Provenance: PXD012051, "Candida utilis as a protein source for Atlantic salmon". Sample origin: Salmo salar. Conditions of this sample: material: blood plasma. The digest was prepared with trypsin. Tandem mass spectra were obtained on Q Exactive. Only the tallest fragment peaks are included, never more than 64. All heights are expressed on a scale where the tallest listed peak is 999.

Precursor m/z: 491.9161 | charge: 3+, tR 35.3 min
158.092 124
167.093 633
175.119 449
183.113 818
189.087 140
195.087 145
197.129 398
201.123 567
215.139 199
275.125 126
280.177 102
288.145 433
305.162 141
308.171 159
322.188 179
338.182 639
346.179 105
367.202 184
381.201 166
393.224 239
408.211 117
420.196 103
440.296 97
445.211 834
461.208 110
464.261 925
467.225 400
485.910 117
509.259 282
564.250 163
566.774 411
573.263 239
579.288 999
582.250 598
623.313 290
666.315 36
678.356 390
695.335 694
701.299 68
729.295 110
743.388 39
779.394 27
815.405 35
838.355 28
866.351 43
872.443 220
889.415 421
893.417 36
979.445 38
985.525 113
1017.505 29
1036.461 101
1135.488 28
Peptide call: EVLDKH[+57.0215]IDEYR
Confidence: 90%
Close rivals: none in contention
Modifications: carbamidomethylation on H6
Precursor error: +0.3 ppm
Intensity explained: 45%
Bonds covered: 9 of 10
Protein: Apolipoprotein A-I (APOA1, B5XBH3)
Protein's organism: Salmo salar
Order not shown by the fragments: E1-V2
Annotation:
- 158.092: y1-NH3
- 175.119: y1
- 201.123: a2
- 280.177: internal H[+57.0215]I-CO
- 308.171: internal H[+57.0215]I
- 338.182: y2
- 381.201: b6-H2O++
- 445.211: y6++
- 467.225: y3
- 485.910: precursor-H2O+++
- 509.259: y7++
- 566.774: y8++
- 582.250: y4
- 623.313: y9++
- 695.335: y5
- 889.415: y6
- 1017.505: y7